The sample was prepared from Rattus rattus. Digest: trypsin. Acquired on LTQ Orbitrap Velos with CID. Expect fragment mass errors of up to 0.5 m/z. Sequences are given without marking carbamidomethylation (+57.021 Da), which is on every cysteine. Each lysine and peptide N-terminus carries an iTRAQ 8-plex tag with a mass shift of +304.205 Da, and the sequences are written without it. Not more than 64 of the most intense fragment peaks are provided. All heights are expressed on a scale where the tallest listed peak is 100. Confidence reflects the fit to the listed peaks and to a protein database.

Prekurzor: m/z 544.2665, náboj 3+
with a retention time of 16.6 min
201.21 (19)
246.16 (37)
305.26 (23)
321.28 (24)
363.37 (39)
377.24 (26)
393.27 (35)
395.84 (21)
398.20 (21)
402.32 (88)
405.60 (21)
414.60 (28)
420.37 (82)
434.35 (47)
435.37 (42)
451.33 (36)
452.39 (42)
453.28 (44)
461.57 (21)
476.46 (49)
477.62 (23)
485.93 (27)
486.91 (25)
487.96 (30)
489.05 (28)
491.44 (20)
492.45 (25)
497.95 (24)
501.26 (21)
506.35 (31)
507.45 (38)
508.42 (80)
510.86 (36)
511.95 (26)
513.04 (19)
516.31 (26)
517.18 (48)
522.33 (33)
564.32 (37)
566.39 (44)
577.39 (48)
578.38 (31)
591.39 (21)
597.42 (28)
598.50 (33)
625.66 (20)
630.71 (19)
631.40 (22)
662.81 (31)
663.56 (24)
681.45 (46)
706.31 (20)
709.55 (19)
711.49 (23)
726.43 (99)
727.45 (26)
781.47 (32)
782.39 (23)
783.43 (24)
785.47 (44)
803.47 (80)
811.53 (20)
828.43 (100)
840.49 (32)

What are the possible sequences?
SSSDM(ox)PETITSR (confidence 0.99)

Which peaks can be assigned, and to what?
{"y3": 363.37, "y5": 577.39, "y6": 706.31, "y7": 803.47, "y7^2+": 402.32, "b3": 566.39, "b4": 681.45, "b5": 828.43, "a2": 451.33}

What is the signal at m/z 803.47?
The ion y7 gives the peak at m/z 803.47; it corresponds to the last 7 residues (PETITSR), charge 1+.

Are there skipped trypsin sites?
No missed sites.